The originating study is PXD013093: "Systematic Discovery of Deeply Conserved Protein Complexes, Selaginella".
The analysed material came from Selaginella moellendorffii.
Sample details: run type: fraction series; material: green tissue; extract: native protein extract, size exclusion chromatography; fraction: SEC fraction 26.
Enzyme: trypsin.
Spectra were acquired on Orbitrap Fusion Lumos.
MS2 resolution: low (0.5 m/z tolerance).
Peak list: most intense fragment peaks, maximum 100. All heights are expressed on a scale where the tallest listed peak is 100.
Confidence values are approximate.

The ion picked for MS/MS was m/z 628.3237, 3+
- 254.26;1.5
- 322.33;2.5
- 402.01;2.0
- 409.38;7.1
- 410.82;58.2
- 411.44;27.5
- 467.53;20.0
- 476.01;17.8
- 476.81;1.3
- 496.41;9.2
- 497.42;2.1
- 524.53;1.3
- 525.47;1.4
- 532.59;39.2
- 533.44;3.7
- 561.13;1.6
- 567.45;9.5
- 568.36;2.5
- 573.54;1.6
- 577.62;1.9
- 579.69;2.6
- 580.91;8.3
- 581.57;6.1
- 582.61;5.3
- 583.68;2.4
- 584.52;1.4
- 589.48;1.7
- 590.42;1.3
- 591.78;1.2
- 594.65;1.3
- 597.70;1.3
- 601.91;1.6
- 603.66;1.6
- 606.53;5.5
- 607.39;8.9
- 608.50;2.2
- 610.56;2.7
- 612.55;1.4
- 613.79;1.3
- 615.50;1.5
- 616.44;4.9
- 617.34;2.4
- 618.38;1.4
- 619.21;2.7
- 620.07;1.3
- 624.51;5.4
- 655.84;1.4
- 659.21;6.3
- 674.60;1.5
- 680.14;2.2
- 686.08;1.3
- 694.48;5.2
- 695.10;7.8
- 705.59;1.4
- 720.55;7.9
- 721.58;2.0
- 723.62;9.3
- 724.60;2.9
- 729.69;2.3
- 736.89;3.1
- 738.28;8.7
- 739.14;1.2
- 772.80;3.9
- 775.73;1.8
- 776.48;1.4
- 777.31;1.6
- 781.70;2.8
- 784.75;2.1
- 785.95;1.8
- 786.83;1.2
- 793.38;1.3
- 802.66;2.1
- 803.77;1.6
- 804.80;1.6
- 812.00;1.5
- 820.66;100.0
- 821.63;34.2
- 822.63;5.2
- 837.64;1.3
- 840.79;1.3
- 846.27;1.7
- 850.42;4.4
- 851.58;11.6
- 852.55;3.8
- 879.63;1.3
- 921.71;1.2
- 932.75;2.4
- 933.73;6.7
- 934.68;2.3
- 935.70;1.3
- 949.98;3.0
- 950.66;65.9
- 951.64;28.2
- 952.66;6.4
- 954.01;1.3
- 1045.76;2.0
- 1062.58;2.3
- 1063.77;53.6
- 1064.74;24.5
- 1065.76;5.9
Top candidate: LAMQEFMVLPVGASSFR
Confidence in the match: almost certain
Formula: C85H135N21O23S2
Monoisotopic mass: 1881.9481 Da
Error: +0.6 ppm
Intensity explained: 75%
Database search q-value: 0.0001
Observed mass: 1881.949 Da
Stretches of unproven order: L1-M3, Q4-M7, F16-R17
Ion assignments: 820.66 y8, 950.66 b8, 410.82 y8^2, 1063.77 b9, 532.59 b9^2, 821.63 y8 isotope, 951.64 b8 isotope, 1064.74 b9 isotope, 467.53 y9^2, 476.01 b8^2, 851.58 b7, 567.45 y5, 723.62 y7, 496.41 y4, 607.39 y6-17, 738.28 b14^2, 580.91 b10^2, 409.38 y3, 933.73 y9, 659.21 b12^2, 606.53 y6-18, 624.51 y6, 852.55 b7 isotope, 724.60 y7 isotope, 781.70 b15^2, 568.36 y5 isotope, 322.33 y2, 934.68 y9 isotope, 608.50 y6-17 isotope, 802.66 y8-18, 497.42 y4 isotope, 784.75 y14^2